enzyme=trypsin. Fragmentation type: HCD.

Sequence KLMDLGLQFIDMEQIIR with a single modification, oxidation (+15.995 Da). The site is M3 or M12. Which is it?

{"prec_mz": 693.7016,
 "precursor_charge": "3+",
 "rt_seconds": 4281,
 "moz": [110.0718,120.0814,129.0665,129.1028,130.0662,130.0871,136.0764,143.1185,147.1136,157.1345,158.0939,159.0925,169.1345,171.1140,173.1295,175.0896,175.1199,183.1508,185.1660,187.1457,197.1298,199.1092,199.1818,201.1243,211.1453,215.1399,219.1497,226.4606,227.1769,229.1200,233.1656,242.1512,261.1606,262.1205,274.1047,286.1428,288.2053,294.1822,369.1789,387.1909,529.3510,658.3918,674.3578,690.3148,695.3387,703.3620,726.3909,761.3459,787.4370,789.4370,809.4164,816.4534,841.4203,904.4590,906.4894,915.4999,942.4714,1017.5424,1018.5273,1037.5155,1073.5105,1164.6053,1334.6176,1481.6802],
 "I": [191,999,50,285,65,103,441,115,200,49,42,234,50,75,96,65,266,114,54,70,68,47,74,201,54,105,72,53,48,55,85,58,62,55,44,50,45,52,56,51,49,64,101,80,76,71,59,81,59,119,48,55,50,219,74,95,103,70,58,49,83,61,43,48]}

The evidence from b6 at 674.3578, y6 at 789.4370 and y7 at 904.4590 fits M3 and not M12. Localized to M3: KLM[+15.9949]DLGLQFIDMEQIIR.

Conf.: 0.99
Marked peaks:
Imm-F	120.0814
y1	175.1199
y7	904.4590
y6	789.4370
b6	674.3578
b8	915.4999
y8	1017.5424
y5	658.3918
y9	1164.6053
b7	787.4370
int. DLG	286.1428
y4	529.3510
y2	288.2053
y1-NH3	158.0939